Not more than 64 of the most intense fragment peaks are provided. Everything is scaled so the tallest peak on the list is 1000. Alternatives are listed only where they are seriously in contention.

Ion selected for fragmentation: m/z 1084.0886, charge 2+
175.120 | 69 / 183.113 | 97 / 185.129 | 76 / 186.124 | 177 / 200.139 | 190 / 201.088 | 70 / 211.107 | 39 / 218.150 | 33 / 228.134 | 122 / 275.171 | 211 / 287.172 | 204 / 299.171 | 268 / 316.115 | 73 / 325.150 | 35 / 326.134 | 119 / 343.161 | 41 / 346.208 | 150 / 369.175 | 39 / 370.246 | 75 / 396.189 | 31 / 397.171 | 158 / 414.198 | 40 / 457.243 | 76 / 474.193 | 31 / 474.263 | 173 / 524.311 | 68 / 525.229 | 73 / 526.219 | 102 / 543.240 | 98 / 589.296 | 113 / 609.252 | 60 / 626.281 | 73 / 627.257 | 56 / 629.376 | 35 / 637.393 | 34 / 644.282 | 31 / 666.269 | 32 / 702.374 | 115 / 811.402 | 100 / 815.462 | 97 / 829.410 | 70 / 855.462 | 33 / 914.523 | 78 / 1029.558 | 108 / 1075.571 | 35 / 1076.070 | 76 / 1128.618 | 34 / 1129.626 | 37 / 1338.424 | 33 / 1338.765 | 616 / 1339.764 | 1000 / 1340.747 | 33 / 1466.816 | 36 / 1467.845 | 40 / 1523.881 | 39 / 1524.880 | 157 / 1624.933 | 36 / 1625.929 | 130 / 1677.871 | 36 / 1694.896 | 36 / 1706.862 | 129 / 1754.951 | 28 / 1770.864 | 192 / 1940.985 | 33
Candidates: {"QVDAETGKPLVDVILDQAGAK": "99%"}
PTMs: none
Theoretical neutral mass: 2166.1532 Da
Precursor error: +4.4 ppm
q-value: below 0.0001
Measured neutral mass: 2166.163 Da
Identified fragments: 186.124 = int GK | 200.139 = a2 | 201.088 = int AE | 211.107 = b2-NH3 | 218.150 = y2 | 228.134 = b2 | 275.171 = y3 | 287.172 = int TGK | 316.115 = int DAE | 325.150 = b3-H2O | 326.134 = b3-NH3 | 343.161 = b3 | 346.208 = y4 | 396.189 = b4-H2O | 397.171 = b4-NH3 | 414.198 = b4 | 457.243 = y5-NH3 | 474.263 = y5 | 524.311 = int PLVDV | 525.229 = b5-H2O | 526.219 = b5-NH3 | 543.240 = b5 | 589.296 = y6 | 626.281 = b6-H2O | 627.257 = b6-NH3 | 637.393 = int PLVDVI | 644.282 = b6 | 702.374 = y7 | 811.402 = b8-H2O | 815.462 = y8 | 829.410 = b8 | 914.523 = y9 | 1029.558 = y10 | 1075.571 = parent-NH3^2 | 1076.070 = parent-NH3^2 isotope | 1128.618 = y11 | 1129.626 = y11 isotope | 1338.765 = y13 | 1339.764 = y13 isotope | 1523.881 = y15 | 1624.933 = y16

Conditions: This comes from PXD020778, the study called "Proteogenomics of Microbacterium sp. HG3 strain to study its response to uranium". The sample was taken from Microbacterium sp. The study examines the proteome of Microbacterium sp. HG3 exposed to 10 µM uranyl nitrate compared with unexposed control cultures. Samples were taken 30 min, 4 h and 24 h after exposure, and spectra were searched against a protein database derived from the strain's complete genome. The sample: strain: HG3. The enzyme used for digestion was trypsin. Note that the instrument was Q Exactive HF.